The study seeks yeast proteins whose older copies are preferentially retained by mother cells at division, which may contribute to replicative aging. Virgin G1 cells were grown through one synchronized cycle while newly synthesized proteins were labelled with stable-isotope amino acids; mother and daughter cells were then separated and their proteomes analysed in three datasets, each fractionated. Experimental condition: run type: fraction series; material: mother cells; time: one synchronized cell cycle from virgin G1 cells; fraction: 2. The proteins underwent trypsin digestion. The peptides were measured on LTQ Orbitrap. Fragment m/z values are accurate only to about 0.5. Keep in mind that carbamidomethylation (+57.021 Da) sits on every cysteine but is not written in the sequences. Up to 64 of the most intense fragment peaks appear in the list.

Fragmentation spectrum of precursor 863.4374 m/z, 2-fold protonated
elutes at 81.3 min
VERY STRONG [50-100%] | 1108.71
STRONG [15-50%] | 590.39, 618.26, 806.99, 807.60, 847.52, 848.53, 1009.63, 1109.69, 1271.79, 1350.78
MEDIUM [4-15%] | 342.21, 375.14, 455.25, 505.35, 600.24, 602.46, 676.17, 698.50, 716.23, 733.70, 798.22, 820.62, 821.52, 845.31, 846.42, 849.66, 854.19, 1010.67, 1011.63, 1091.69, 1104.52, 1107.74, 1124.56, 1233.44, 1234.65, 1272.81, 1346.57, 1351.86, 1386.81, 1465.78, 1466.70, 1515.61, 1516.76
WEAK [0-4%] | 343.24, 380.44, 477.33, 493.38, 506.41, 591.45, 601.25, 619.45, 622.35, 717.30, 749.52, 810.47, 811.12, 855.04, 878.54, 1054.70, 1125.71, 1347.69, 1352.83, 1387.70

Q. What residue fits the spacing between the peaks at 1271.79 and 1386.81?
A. Difference 115.02, in line with aspartate (D) (residue mass 115.03).

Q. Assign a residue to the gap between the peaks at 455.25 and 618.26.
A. The peaks are 163.01 apart, matching tyrosine (Y) with residue mass 163.06.

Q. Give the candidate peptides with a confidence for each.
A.
  IPEDYPYPEEILNK[Label:13C(6)] [confident, 99%]

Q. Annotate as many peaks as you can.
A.
mz,ion
380.44,y3
455.25,b4
493.38,y4
590.39,a5
600.24,b5-H2O
618.26,b5
619.45,b5 isotope
622.35,y5
806.99,y13^2
848.53,y7
849.66,y7 isotope
878.54,b7
1011.63,y8
1091.69,y9-NH3
1104.52,b9
1108.71,y9
1109.69,y9 isotope
1271.79,y10
1272.81,y10 isotope
1346.57,b11
1347.69,b11 isotope
1386.81,y11
1387.70,y11 isotope

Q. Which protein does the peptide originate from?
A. Probable kynurenine--oxoglutarate transaminase BNA3 (BNA3, P47039), residues 369 to 382.

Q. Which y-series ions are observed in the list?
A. y3, y4, y5, y7, y8, y9, y10, y11 and y13.

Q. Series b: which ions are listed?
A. b4, b5, b7, b9 and b11.